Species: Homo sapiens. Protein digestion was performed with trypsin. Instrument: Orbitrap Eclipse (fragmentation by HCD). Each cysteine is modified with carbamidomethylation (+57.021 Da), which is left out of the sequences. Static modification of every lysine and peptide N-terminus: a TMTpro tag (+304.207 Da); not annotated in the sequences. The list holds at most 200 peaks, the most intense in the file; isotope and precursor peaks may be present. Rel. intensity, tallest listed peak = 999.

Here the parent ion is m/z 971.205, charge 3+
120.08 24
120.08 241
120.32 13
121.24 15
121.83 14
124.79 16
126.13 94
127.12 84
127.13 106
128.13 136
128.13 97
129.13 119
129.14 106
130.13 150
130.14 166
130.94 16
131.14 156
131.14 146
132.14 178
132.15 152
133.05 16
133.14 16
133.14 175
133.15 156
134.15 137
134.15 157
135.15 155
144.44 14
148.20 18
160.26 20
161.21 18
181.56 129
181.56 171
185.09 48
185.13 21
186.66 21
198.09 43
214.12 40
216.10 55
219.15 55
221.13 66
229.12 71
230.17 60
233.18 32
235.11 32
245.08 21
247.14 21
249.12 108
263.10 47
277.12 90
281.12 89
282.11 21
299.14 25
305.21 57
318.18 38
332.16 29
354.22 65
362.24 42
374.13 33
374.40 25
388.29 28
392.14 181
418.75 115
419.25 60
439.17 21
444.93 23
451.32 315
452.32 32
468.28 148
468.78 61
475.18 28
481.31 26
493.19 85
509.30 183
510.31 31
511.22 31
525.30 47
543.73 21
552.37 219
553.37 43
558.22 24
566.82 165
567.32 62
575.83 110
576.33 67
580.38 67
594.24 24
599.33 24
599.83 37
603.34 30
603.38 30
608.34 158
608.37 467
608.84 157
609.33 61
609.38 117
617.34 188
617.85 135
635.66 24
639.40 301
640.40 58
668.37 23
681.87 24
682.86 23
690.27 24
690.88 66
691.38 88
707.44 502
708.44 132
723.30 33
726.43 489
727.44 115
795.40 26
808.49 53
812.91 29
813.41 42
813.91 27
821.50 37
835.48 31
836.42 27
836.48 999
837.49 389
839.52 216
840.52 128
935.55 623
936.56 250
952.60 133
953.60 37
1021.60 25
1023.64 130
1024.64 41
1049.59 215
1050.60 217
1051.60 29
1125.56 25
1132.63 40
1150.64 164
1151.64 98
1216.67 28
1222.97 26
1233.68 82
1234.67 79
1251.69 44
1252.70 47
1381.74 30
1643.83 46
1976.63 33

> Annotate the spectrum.
  451.32 y1
  552.37 y2
  639.40 y3
  726.43 y4
  839.52 y5
  952.60 y6
  1023.64 y7
  362.24 b1
  509.30 b2
  608.37 b3
  707.44 b4
  836.48 b5
  935.55 b6
  1049.59 b7
  1150.64 b8
  1251.69 b9
  821.50 y5-18
  1132.63 b8-18
  1233.68 b9-18
  1381.74 b10-17
  481.31 a2
  580.38 a3
  808.49 a5
  1021.60 a7
  185.13 int. AI
  198.09 int. NT-18
  214.12 int. VN
  216.10 int. NT
  219.15 int. FV-28
  221.13 int. TF-28
  229.12 int. VE
  235.11 int. DF-28
  245.08 int. ED
  247.14 int. FV
  249.12 int. TF
  263.10 int. DF
  277.12 int. FE
  318.18 int. FVA
  374.13 int. FED-18
  392.14 int. FED
  493.19 int. TFED
  120.08 Imm-F
  305.21 cleaved tag
  126.13 reporter
  127.12 reporter
  127.13 reporter
  128.13 reporter
  128.13 reporter
  129.13 reporter
  129.14 reporter
  130.13 reporter
  130.14 reporter
  131.14 reporter
  131.14 reporter
  132.14 reporter
  132.15 reporter
  133.14 reporter
  133.14 reporter
  133.15 reporter
  134.15 reporter
  134.15 reporter
  135.15 reporter
  452.32 y1 M+1
  510.31 b2 M+1
  553.37 y2 M+1
  609.38 b3 M+1
  640.40 y3 M+1
  708.44 b4 M+1
  727.44 y4 M+1
  837.49 b5 M+1
  840.52 y5 M+1
  936.56 b6 M+1
  953.60 y6 M+1
  1024.64 y7 M+1
  1050.60 b7 M+1
  1051.60 b7 M+2
  1151.64 b8 M+1
  1234.67 b9-18 M+1
  1252.70 b9 M+1

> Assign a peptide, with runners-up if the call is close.
GFVVEVNTTFEDFVAIISSTK (secure)

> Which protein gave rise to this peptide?
Pre-mRNA-processing factor 40 homolog A (PRPF40A, O75400), residues 687 to 707.

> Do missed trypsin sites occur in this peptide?
No missed sites.

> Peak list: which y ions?
y1, y2, y3, y4, y5, y6 and y7.

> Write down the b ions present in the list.
b1, b2, b3, b4, b5, b6, b7, b8 and b9.